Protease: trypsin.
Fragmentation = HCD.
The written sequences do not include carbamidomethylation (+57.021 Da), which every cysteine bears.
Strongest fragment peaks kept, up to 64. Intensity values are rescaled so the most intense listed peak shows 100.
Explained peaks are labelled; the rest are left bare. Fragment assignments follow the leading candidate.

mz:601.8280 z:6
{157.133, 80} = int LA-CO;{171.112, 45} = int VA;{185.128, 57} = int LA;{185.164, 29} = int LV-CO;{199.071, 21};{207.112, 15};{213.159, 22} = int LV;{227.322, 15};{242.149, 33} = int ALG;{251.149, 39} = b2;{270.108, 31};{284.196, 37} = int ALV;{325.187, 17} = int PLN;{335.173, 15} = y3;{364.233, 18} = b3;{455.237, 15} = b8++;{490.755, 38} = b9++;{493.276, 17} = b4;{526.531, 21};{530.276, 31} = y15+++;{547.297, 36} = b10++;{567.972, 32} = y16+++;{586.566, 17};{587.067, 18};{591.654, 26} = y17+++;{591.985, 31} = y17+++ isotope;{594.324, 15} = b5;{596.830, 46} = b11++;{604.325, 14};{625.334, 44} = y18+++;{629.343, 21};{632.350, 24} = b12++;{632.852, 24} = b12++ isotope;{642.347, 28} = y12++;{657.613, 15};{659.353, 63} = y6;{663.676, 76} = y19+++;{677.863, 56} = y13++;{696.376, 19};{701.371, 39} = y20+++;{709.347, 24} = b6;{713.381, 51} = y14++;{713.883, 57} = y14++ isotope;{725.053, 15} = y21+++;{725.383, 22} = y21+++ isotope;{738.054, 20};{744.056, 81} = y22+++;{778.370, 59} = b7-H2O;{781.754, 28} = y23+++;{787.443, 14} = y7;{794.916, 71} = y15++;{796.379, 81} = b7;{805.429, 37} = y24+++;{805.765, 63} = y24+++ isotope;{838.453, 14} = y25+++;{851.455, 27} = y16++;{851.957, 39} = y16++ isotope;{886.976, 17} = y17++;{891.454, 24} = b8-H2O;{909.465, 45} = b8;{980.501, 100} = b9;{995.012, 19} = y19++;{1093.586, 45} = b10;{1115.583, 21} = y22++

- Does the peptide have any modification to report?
  None.

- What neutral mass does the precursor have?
  It is 3604.924 Da, since (m/z − 1.00728) × 6 gives that value.

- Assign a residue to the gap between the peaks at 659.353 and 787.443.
  The observed gap, 128.090, agrees with the residue mass of lysine (K), 128.095.

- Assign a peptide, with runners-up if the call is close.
  LHLETDSLALVALGALDTALYAAGSKSHKPLNMGK (prob. 0.99)

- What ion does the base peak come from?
  Identity of m/z 980.501: b9 - the first 9 residues (LHLETDSLA), charge 1+.

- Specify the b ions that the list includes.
  b2, b3, b4, b5, b6, b7, b8, b9, b10, b11 and b12.

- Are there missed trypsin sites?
  The enzyme failed to cut after K26, giving a count of 1.

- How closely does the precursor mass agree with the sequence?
  Using the theoretical m/z of 601.8287, one obtains an error of -1.2 ppm.